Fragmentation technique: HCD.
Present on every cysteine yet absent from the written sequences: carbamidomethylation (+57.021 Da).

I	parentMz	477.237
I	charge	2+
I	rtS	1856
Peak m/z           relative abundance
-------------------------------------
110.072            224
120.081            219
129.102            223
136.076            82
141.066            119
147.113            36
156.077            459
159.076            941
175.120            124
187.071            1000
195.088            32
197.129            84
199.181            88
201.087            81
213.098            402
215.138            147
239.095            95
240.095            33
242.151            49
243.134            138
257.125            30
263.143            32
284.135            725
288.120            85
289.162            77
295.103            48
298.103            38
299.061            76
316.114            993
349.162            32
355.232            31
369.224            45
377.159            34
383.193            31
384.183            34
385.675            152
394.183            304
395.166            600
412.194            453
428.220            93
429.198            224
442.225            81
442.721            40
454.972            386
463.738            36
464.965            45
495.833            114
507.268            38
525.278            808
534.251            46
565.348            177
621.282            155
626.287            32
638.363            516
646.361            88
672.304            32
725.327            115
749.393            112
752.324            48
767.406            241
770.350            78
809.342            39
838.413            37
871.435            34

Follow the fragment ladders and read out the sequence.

A precursor at m/z 477.237 with charge 2+ means a neutral mass of 952.459 Da.

y series, C-terminal end first, starting from the mass of water plus a proton (19.018):
y1 156.077: +137.059 = H
y2 213.098: +57.021 = G
y3 284.135: +71.037 = A
y4 412.194: +128.059 = Q
y5 525.278: +113.084 = L/I
y6 638.363: +113.085 = L/I
y7 767.406: +129.043 = E
Last y ion to whole peptide (MH+): 186.06 = a gap, perhaps W, or A + D, or E + G

b series from the N-terminal end, starting value H+ (1.007):
b? 187.071: +186.064 = a gap, perhaps W, or A + D, or E + G
b? 316.114: +129.043 = E
b? 429.198: +113.084 = L/I

These singly charged ions give only part of the sequence: <186.064>ELLQAGH. Each L may be isoleucine.

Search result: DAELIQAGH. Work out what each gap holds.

Gap 186.064 -> DA (186.064)
Its calculated mass is 952.461 Da, and the precursor gives 952.459.

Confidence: 0.99
Peaks accounted for: {"110.072": "immonium H", "156.077": "y1", "159.076": "a2", "187.071": "b2", "195.088": "y2-H2O", "201.087": "internal-AE", "213.098": "y2", "215.138": "internal-EL-CO", "242.151": "internal-IQ", "243.134": "internal-EL", "257.125": "internal-QAG", "263.143": "y5++", "284.135": "y3", "288.120": "a3", "298.103": "b3-H2O", "316.114": "b3", "355.232": "internal-LIQ", "394.183": "y4-H2O", "395.166": "y4-NH3", "412.194": "y4", "429.198": "b4", "525.278": "y5", "638.363": "y6", "749.393": "y7-H2O", "767.406": "y7"}